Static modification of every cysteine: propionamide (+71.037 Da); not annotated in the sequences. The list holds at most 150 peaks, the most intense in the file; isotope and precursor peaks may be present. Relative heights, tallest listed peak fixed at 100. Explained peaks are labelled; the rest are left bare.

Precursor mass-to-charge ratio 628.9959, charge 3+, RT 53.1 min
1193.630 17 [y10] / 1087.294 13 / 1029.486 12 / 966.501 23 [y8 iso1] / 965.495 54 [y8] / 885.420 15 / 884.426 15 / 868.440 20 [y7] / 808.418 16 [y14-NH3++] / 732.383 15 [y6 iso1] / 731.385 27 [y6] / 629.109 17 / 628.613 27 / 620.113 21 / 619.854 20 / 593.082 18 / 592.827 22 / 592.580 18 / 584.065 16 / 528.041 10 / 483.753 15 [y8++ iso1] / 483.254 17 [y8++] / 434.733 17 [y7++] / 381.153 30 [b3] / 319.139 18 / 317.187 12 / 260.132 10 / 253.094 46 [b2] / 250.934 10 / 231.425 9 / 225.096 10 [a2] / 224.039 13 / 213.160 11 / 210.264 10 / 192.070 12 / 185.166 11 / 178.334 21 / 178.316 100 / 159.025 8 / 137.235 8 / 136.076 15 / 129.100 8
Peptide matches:
1) DHQIVVDIPHGEAWLR | 45%
2) DHQIVVDLPHGEAWLR | 45%
Leucine and isoleucine cannot be told apart here.
Precursor neutral mass: 1883.966 Da

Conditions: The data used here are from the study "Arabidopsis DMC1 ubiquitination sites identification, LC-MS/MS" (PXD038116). The sample: organism: Arabidopsis thaliana; material: recombinant DMC1 protein purified from Escherichia coli; treatment: in vitro ubiquitination assay. The protease used was trypsin. Source instrument: Orbitrap Fusion Lumos.